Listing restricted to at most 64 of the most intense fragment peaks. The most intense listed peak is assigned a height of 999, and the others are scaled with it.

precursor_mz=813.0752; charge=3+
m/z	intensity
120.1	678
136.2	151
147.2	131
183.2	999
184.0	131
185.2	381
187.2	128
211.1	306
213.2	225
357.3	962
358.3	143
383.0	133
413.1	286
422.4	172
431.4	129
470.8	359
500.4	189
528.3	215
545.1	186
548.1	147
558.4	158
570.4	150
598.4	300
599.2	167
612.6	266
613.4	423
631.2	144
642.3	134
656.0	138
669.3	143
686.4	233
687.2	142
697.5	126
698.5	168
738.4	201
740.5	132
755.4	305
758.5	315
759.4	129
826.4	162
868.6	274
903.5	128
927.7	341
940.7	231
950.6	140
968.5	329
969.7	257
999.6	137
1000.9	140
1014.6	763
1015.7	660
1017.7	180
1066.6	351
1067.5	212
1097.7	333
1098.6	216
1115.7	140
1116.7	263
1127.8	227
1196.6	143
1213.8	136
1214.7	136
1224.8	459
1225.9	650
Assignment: VIST[Phospho]PPT[Phospho]PIFPISDDVGAIPIK
Posterior probability: 0.70
Could also be: VIS[Phospho]TPPT[Phospho]PIFPISDDVGAIPIK, 0.25; VIS[Phospho]T[Phospho]PPTPIFPISDDVGAIPIK, 0.05
Localization is not certain.
Organism: Homo sapiens | Neutral mass: 2436.204 Da
Annotation (best match): 357.3 y3, 1014.6 y10, 120.1 immonium F, 1224.8 y12, 185.2 a2, 1066.6 b9, 927.7 y9, 968.5 b9-H3PO4, 758.5 b7-H3PO4, 598.4 y6, 969.7 b9-H3PO4 isotope, 686.4 y13++, 1127.8 y11, 213.2 b2, 1067.5 b9 isotope, 358.3 y3 isotope, 1115.7 b10-H3PO4, 656.0 b11++, 147.2 y1, 759.4 b7-H3PO4 isotope, 697.5 y7

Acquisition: The sample was taken from Homo sapiens. Recorded for this sample: material: fresh frozen brain tissue; clinical group: glioblastoma multiforme. Instrument: Orbitrap Fusion Lumos. MS2 resolution: low (0.5 m/z tolerance).